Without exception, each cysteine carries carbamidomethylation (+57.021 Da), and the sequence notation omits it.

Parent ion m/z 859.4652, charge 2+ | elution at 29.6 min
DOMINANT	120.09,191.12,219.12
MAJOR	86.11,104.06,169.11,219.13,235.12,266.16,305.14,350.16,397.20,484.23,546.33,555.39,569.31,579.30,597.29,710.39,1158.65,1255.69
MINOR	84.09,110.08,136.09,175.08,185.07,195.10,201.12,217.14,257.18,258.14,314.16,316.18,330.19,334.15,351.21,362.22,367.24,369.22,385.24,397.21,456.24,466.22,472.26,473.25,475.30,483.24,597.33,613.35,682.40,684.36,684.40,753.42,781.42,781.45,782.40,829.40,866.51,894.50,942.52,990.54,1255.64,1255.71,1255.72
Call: AFMLPPAMSLIALSQK 90%
Monoisotopic mass: 1716.9307 Da
Error: -8.6 ppm
Matched intensity: 8%
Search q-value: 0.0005
Protein's organism: Helicobacter pylori
Measured neutral mass: 1716.916 Da
Stretches of unproven order: A1-M3, P6-I11, A12-K16
Peak assignments: 350.16 b3 | 1158.65 y11 | 546.33 y5 | 1255.71 y12 | 258.14 y2-NH3

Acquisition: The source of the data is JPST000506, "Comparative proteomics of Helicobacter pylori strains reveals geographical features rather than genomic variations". Sample details: organism: Helicobacter pylori. The peptides result from digestion with trypsin.